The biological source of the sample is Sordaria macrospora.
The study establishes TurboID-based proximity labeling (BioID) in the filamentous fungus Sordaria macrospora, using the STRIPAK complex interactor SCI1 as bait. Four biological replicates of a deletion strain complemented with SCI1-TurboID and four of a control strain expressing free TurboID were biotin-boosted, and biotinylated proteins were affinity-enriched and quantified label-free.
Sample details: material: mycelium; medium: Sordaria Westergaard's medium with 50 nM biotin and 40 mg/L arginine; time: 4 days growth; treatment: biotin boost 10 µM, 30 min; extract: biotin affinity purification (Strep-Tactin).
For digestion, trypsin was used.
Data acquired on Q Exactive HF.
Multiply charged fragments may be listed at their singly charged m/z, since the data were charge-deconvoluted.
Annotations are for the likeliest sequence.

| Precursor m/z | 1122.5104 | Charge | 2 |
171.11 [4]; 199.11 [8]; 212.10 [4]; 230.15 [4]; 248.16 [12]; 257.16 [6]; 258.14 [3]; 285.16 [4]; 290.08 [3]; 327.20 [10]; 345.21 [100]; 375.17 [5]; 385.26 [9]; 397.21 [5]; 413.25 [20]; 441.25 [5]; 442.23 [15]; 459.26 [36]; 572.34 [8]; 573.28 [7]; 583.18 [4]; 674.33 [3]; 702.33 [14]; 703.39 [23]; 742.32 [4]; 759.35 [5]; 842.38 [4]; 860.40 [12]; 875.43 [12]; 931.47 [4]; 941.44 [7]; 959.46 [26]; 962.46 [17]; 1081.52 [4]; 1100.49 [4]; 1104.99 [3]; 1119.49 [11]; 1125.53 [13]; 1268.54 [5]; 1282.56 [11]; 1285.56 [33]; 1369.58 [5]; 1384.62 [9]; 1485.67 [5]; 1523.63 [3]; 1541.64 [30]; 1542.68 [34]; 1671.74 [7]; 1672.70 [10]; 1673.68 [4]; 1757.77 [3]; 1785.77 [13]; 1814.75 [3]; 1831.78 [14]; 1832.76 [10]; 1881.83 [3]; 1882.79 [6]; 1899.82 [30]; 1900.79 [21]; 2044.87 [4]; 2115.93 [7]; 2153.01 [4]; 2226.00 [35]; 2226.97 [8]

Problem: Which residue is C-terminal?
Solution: Lysine [K].

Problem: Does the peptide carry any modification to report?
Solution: Yes. Modification entry: carbamidomethylation on C6 and carbamidomethylation on C11.

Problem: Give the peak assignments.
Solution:
171.11: internal PT-CO
199.11: internal PT
212.10: internal NP
230.15: y2-H2O
248.16: y2
257.16: b3
258.14: internal GTV
285.16: internal AGGV
290.08: internal C[Carbamidomethyl]E
327.20: y3-H2O
345.21: y3
385.26: a5
413.25: b5
441.25: y4-H2O
442.23: y4-NH3
459.26: y4
572.34: y5
573.28: b6
674.33: a7
702.33: b7
703.39: y6
742.32: b8-NH3
759.35: b8
842.38: b9-H2O
860.40: b9
875.43: y8
931.47: a10
959.46: b10
962.46: y9
1119.49: b11
1125.53: y10
1268.54: y11-NH3
1282.56: b12
1285.56: y11
1369.58: b13
1384.62: y12
1485.67: y13
1523.63: b15-H2O
1541.64: b15
1542.68: y14
1671.74: y15
1757.77: a17
1785.77: b17
1814.75: y16-NH3
1831.78: y16
1882.79: b18-NH3
1899.82: b18
2044.87: y19
2115.93: y20

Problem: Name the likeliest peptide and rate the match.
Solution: KAGGVC[Carbamidomethyl]EGTVC[Carbamidomethyl]YSGDMLNPTK, 99%

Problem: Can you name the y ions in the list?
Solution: y2, y3, y4, y5, y6, y8, y9, y10, y11, y12, y13, y14, y15, y16, y19 and y20.

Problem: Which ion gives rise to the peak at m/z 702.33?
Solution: m/z 702.33 is labelled b7, which refers to the first 7 residues (KAGGVCE), charge 1+.

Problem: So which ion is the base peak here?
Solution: What appears at m/z 345.21 is y3, namely the last 3 residues (PTK), charge 1+.